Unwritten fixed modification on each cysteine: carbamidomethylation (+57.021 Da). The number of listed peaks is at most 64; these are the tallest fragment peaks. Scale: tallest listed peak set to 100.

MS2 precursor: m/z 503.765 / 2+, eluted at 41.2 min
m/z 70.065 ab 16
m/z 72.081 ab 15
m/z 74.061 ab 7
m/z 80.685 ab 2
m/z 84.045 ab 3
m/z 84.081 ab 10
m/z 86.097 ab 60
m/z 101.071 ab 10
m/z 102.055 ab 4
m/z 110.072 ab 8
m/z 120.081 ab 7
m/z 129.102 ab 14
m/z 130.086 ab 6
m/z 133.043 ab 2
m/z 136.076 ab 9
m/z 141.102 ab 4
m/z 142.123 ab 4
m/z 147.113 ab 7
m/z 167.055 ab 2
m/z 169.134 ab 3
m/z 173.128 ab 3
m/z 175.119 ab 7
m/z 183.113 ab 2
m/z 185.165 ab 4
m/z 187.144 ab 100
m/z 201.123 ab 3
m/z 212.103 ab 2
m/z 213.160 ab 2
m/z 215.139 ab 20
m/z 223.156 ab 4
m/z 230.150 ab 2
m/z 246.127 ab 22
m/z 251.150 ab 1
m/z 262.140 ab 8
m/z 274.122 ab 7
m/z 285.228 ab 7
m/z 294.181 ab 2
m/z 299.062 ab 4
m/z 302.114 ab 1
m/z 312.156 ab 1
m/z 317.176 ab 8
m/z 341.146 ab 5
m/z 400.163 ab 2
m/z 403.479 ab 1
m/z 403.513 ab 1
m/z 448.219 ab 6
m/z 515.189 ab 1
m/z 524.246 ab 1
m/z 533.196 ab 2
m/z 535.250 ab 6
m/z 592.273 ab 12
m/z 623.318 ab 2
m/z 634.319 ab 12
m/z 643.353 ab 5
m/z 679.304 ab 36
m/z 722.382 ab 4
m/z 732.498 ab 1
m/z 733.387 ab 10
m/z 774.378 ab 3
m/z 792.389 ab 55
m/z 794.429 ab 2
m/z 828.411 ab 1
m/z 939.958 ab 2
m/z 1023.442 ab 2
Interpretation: TIISGSWDK 99%
Modifications: none
Calculated mass: 1005.5131 Da
Explained intensity: 62%
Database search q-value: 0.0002
Source protein: Putative phospholipase A-2-activating protein (A0A3Q0KCV0)
Protein's organism: Schistosoma mansoni
Precursor neutral mass: 1005.515 Da
Identified fragments:
74.061 → a1
84.081 → K-NH3 immonium
86.097 → L/I immonium
129.102 → y1-H2O
130.086 → y1-NH3
147.113 → y1
173.128 → int. IS-CO
183.113 → int. IS-H2O
187.144 → a2
201.123 → int. IS
215.139 → b2
262.140 → y2
302.114 → int. WD
448.219 → y3
535.250 → y4
592.273 → y5
679.304 → y6
774.378 → y7-H2O
792.389 → y7

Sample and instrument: The material is from Schistosoma mansoni. Sample conditions: material: esophageal fragment; time: adult, 45 days after mouse infection. Protease for the digest: trypsin.